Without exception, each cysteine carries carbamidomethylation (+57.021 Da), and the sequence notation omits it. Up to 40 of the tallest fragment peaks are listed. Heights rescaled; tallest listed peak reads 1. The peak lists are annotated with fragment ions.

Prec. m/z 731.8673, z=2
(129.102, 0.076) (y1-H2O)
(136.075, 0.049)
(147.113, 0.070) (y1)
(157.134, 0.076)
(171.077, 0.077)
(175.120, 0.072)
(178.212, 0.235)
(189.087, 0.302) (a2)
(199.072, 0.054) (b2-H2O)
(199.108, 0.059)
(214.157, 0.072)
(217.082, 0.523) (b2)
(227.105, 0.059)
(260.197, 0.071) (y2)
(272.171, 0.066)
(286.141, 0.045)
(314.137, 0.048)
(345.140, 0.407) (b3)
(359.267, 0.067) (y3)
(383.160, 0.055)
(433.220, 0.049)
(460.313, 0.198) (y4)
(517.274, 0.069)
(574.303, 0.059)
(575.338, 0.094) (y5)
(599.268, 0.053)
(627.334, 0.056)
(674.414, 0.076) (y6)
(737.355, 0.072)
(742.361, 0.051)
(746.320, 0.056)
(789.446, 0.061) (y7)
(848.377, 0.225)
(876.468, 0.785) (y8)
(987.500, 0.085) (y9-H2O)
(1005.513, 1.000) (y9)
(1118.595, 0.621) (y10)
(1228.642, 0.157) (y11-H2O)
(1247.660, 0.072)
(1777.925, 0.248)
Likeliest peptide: SEQLESDVDTVLK, probability 99%
Modified residues: none
Chemical formula: C61H103N15O26
Calculated mass: 1461.7199 Da
Precursor mass error: +0.1 ppm
Bond coverage: 11 of 12
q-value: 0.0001
Source protein: Valine--tRNA ligase (LOC113491923, A0A7E5V9I1)
Location: 879-891

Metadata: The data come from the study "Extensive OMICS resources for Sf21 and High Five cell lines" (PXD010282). Species in the dataset: Spodoptera frugiperda and Trichoplusia ni. Sample conditions: strain: High Five; material: cells; extract: tryptic peptides, high pH reversed-phase prefractionated; method: MaxQuant Andromeda peak list, HCD FTMS. The proteins underwent trypsin digestion. Charge deconvolution was applied to those fragments whose charge was readable.